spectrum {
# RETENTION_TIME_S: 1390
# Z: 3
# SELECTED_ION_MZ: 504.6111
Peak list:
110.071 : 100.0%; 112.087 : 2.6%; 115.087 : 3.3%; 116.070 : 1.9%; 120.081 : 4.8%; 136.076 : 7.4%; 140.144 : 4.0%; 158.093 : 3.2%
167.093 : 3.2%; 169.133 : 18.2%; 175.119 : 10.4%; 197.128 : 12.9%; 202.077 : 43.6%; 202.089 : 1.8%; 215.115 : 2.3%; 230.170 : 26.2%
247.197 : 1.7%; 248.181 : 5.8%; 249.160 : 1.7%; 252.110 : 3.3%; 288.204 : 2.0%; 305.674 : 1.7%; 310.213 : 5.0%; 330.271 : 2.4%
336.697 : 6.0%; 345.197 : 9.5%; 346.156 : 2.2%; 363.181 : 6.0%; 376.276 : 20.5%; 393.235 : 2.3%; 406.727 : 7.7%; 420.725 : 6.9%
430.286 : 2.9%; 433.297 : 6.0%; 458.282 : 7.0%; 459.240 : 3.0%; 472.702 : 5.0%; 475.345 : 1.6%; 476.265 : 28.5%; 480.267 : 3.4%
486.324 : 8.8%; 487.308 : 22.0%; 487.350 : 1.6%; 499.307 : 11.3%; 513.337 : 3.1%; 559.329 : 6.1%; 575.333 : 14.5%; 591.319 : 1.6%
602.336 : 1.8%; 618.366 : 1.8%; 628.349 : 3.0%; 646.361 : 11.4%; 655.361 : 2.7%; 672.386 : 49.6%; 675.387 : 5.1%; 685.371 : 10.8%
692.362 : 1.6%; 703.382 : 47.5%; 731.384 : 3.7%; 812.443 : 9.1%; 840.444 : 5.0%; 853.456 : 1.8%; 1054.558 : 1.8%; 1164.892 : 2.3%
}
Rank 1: (+229.16)-DITSGHPVIMGR - 99%
Mass error: -0.9 ppm | Precursor neutral mass: 1510.811 Da | Residues the ladder does not order: M10-G11
Interpreted peaks: 110.071 [imm H] | 112.087 [imm R-NH3] | 158.093 [y1-NH3] | 169.133 [int PV-CO] | 175.119 [y1] | 197.128 [int PV] | 215.115 [y2-NH3] | 230.170 [cleaved tag] | 310.213 [int PVI] | 336.697 [y6++] | 345.197 [b1] | 346.156 [y3-NH3] | 363.181 [y3] | 420.725 [b6++] | 430.286 [a2] | 458.282 [b2] | 459.240 [y4-NH3] | 476.265 [y4] | 559.329 [b3] | 575.333 [y5] | 618.366 [a4] | 628.349 [b4-H2O] | 646.361 [b4] | 655.361 [y6-NH3] | 672.386 [y6] | 675.387 [a5] | 685.371 [b5-H2O] | 703.382 [b5] | 812.443 [a6] | 840.444 [b6]

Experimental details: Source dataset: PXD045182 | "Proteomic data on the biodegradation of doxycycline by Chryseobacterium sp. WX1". The sample is from Chryseobacterium sp. P567. Sample details: strain: WX1; material: cells; time: 24 h; medium: doxycycline degradation medium. Digestion: trypsin. MS/MS on Orbitrap Exploris 480, fragmentation by HCD.